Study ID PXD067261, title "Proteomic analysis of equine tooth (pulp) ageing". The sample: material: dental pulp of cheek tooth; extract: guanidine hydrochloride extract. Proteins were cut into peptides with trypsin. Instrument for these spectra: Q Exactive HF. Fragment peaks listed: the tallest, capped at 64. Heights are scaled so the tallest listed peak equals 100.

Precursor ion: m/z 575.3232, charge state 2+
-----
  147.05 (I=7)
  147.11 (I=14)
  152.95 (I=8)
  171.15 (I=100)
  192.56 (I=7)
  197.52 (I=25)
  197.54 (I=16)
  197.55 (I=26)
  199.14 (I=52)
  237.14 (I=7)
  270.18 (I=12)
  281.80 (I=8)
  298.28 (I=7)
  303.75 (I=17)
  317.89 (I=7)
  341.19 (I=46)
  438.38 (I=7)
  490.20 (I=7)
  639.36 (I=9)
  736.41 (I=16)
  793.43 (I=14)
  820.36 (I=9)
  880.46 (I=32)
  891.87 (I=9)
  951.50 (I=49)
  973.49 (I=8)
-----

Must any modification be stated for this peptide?
No reportable modification.

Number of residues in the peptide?
Residues: 12.

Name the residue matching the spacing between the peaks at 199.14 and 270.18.
Delta = 71.04; match: alanine (A) (residue mass 71.04).

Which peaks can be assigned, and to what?
y1 (147.11); y3 (341.19); y6 (639.36); y7 (736.41); y8 (793.43); y9 (880.46); y10 (951.50); b2 (199.14); b3 (270.18); a2 (171.15)

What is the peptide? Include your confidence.
* VVASGPGLQHGK, probability 99%

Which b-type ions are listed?
b2 and b3.

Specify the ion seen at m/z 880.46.
The signal at m/z 880.46 is annotated y9: the last 9 residues (SGPGLQHGK), charge 1+.